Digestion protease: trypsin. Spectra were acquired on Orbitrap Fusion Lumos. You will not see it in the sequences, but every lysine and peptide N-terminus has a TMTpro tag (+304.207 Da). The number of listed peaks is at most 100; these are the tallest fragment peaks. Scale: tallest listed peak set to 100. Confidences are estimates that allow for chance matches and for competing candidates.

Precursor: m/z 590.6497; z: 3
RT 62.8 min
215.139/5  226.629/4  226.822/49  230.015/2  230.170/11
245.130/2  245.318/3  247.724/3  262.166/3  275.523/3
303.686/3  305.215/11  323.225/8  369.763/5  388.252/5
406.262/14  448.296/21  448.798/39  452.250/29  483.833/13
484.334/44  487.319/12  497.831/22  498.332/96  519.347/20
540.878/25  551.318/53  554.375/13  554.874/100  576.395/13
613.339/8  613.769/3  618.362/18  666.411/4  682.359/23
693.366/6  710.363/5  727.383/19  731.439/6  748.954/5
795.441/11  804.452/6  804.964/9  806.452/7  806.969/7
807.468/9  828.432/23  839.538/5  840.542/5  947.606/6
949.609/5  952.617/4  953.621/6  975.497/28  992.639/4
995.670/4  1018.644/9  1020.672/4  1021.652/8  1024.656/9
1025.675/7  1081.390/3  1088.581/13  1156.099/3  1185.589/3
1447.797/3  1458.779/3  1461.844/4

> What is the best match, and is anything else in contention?
M(ox)VMLFTNSHTIR [99%]

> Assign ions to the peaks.
551.318: b2, 452.250: b1, 975.497: y8, 682.359: b3, 828.432: y7, 727.383: y6, 618.362: b3-CH4SO, 1088.581: y9, 487.319: b2-CH4SO, 795.441: b4, 305.215: intact tag, 613.339: y5, 731.439: b4-CH4SO, 710.363: y6-NH3